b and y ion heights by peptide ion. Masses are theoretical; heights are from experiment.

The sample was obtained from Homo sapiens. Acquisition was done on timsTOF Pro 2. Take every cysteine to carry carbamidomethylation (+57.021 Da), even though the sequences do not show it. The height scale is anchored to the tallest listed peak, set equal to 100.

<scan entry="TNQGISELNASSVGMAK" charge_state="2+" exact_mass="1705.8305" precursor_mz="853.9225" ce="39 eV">
<mass>218.150 344.156 349.190 401.178 406.212 505.280 514.262 592.312 601.294 679.344 730.337 750.381 843.421 864.424 957.464 977.508 1106.551 1193.583 1306.667 1363.689</mass>
<intensity>97 100 8 53 21 24 46 20 19 77 11 19 8 22 12 8 10 8 17 18</intensity>
<ion>"y2" "b3" "y3" "b4" "y4" "y5" "b5" "y6" "b6" "y7" "b7" "y8" "b8" "y9" "b9" "y10" "y11" "y12" "y13" "y14"</ion>
</scan>

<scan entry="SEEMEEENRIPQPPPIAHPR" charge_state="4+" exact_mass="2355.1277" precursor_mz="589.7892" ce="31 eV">
<mass>217.082 272.172 346.124 394.232 442.759 480.268 567.722 593.352 606.208 690.405 735.250 736.820 746.928 787.457 811.450 875.971 884.510 940.492 1109.621</mass>
<intensity>26 22 40 100 50 60 33 43 18 42 18 26 35 46 43 14 24 34 7</intensity>
<ion>"b2" "y2" "b3" "y7²⁺" "y8²⁺" "y4" "b9²⁺" "y5" "b5" "y6" "b6" "b12²⁺" "y13²⁺" "y7" "y14²⁺" "y15²⁺" "y8" "y16²⁺" "y10"</ion>
</scan>

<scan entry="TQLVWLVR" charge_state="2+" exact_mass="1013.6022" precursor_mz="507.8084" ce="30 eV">
<mass>230.114 274.187 343.198 387.271 442.266 573.351 628.345 672.419 785.503 913.562</mass>
<intensity>29 13 29 26 11 100 4 49 78 4</intensity>
<ion>"b2" "y2" "b3" "y3" "b4" "y4" "b5" "y5" "y6" "y7"</ion>
</scan>

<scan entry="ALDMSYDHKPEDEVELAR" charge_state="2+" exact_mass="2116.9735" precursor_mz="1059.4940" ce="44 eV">
<mass>359.240 587.351 716.394 796.318 831.421 933.377 1057.516 1061.472 1185.611</mass>
<intensity>85 18 80 100 40 35 70 18 20</intensity>
<ion>"y3" "y5" "y6" "b7" "y7" "b8" "y9" "b9" "y10"</ion>
</scan>

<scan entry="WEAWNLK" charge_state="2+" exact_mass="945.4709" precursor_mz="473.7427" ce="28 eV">
<mass>260.197 316.129 374.240 387.166 560.319 631.356 760.399 800.373</mass>
<intensity>38 33 100 29 46 81 59 18</intensity>
<ion>"y2" "b2" "y3" "b3" "y4" "y5" "y6" "b6"</ion>
</scan>

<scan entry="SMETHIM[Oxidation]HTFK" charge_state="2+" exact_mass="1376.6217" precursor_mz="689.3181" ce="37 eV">
<mass>294.181 348.122 395.229 449.170 532.288 586.229 679.323 699.313 792.407 929.466 983.407</mass>
<intensity>100 57 78 59 38 50 61 60 13 56 33</intensity>
<ion>"y2" "b3" "y3" "b4" "y4" "b5" "y5" "b6" "y6" "y7" "b8"</ion>
</scan>

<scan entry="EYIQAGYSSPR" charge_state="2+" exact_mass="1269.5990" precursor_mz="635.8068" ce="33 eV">
<mass>272.172 293.113 359.204 406.197 446.236 534.256 605.293 609.299 662.314 666.321 737.358 865.416 978.500</mass>
<intensity>41 55 36 35 65 31 41 56 15 100 91 71 71</intensity>
<ion>"y2" "b2" "y3" "b3" "y4" "b4" "b5" "y5" "b6" "y6" "y7" "y8" "y9"</ion>
</scan>

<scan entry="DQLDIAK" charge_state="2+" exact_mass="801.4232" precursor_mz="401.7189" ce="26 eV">
<mass>218.150 244.093 331.234 446.261 472.204 559.345 656.325 687.404</mass>
<intensity>28 23 34 97 42 100 35 19</intensity>
<ion>"y2" "b2" "y3" "y4" "b4" "y5" "b6" "y6"</ion>
</scan>

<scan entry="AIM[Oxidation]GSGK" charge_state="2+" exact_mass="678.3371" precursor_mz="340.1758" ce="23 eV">
<mass>291.166 332.164 348.188 495.223 608.307</mass>
<intensity>50 69 49 100 31</intensity>
<ion>"y3" "b3" "y4" "y5" "y6"</ion>
</scan>

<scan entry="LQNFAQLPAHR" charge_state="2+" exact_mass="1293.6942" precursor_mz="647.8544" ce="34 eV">
<mass>242.150 312.178 356.193 480.268 503.261 574.298 593.352 702.357 721.410 792.448 815.441 939.516 1053.559 1181.617</mass>
<intensity>11 30 52 82 28 49 47 52 66 100 44 64 33 22</intensity>
<ion>"b2" "y2" "b3" "y4" "b4" "b5" "y5" "b6" "y6" "y7" "b7" "y8" "y9" "y10"</ion>
</scan>

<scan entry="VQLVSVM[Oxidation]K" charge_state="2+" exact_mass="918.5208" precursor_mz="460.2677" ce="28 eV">
<mass>228.134 294.148 341.218 393.217 480.249 527.319 579.317 692.401 820.460</mass>
<intensity>69 37 33 41 56 19 96 100 34</intensity>
<ion>"b2" "y2" "b3" "y3" "y4" "b5" "y5" "y6" "y7"</ion>
</scan>

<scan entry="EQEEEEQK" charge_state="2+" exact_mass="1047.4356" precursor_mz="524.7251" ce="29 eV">
<mass>258.108 275.171 387.151 404.214 533.257 645.236 662.299 774.279 791.342</mass>
<intensity>55 100 50 82 80 80 18 71 77</intensity>
<ion>"b2" "y2" "b3" "y3" "y4" "b5" "y5" "b6" "y6"</ion>
</scan>

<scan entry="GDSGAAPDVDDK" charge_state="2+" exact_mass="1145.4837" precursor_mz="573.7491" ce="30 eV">
<mass>260.088 262.140 377.167 388.146 459.183 476.235 556.236 591.262 688.315 759.352 830.389 887.411 974.443</mass>
<intensity>47 48 29 38 14 51 71 22 100 57 65 24 11</intensity>
<ion>"b3" "y2" "y3" "b5" "b6" "y4" "b7" "y5" "y6" "y7" "y8" "y9" "y10"</ion>
</scan>

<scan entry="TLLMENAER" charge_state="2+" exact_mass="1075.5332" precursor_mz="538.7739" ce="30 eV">
<mass>215.139 304.162 328.223 375.199 459.264 489.242 618.284 749.325 773.386 862.409 902.429 975.493</mass>
<intensity>6 12 7 21 13 27 42 100 11 42 3 6</intensity>
<ion>"b2" "y2" "b3" "y3" "b4" "y4" "y5" "y6" "b7" "y7" "b8" "y8"</ion>
</scan>